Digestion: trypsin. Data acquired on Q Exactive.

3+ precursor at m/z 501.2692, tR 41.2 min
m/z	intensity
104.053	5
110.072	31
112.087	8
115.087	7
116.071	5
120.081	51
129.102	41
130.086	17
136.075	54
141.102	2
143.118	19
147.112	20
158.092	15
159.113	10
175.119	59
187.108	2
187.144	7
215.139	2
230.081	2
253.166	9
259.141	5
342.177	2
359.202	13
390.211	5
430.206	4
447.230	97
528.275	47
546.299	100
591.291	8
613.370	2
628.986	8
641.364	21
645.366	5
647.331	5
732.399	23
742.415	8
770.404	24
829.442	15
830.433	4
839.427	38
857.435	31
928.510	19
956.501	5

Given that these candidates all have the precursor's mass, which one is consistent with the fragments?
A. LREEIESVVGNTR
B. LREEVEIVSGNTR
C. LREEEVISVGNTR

LREEIESVVGNTR, option A.

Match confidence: confident, 99%
Interpreted peaks:
175.119 y1 +R
390.211 y3 +NT
447.230 y4 +G
546.299 y5 +V
645.366 y6 +V
732.399 y7 +S
528.275 b4
641.364 b5 +I
770.404 b6 +E
857.435 b7 +S
956.501 b8 +V
158.092 y1-NH3
259.141 y2-NH3
430.206 y4-NH3
253.166 b2-NH3
839.427 b7-H2O
613.370 a5
829.442 a7
928.510 a8
159.113 int. SV-CO
187.108 int. SV
112.087 imm(R-NH3)